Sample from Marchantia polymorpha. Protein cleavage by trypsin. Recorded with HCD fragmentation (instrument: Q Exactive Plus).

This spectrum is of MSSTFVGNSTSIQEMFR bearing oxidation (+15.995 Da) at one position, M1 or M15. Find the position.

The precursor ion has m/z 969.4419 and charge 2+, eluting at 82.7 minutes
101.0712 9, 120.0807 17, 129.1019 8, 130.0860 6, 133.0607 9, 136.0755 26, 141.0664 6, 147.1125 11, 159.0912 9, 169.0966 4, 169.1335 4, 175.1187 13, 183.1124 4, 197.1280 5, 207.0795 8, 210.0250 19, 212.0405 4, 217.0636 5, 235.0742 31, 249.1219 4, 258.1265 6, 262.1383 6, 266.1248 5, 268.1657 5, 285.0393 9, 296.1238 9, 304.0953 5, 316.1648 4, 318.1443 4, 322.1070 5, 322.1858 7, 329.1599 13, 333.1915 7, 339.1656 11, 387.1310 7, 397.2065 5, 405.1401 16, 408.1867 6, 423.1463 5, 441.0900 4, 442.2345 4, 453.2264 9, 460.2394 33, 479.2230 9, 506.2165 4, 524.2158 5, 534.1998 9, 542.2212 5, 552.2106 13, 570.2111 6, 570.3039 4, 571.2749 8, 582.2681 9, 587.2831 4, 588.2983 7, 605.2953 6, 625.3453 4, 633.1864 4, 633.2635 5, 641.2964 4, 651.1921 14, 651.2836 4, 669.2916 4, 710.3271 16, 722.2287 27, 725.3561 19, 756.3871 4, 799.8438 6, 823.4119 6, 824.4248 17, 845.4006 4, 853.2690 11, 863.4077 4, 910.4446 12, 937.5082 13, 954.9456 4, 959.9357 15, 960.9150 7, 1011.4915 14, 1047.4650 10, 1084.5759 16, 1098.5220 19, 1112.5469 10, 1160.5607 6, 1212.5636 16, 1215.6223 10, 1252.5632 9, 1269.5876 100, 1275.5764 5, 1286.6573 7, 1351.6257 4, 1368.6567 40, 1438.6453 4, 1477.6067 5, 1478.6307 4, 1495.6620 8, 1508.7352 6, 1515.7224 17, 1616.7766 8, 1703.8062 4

So it is M1: M[Oxidation]SSTFVGNSTSIQEMFR. Ion(s) b(2) at 235.0742, y(11) at 1269.5876 and y(12) at 1368.6567: match for M1, no match for M15.

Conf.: confident, 99%
Marked peaks:
- 175.1187: y(1)
- 322.1858: y(2)
- 453.2264: y(3)
- 582.2681: y(4)
- 710.3271: y(5)
- 823.4119: y(6)
- 910.4446: y(7)
- 1011.4915: y(8)
- 1098.5220: y(9)
- 1212.5636: y(10)
- 1269.5876: y(11)
- 1368.6567: y(12)
- 1515.7224: y(13)
- 1616.7766: y(14)
- 1703.8062: y(15)
- 235.0742: b(2)
- 322.1070: b(3)
- 669.2916: b(6)
- 1252.5632: y(11)-NH3
- 1351.6257: y(12)-NH3
- 217.0636: b(2)-H2O
- 304.0953: b(3)-H2O
- 405.1401: b(4)-H2O
- 552.2106: b(5)-H2O
- 605.2953: b(6)-CH4SO
- 651.2836: b(6)-H2O
- 207.0795: a(2)
- 641.2964: a(6)
- 249.1219: TF internal
- 101.0712: Imm-Q
- 120.0807: Imm-F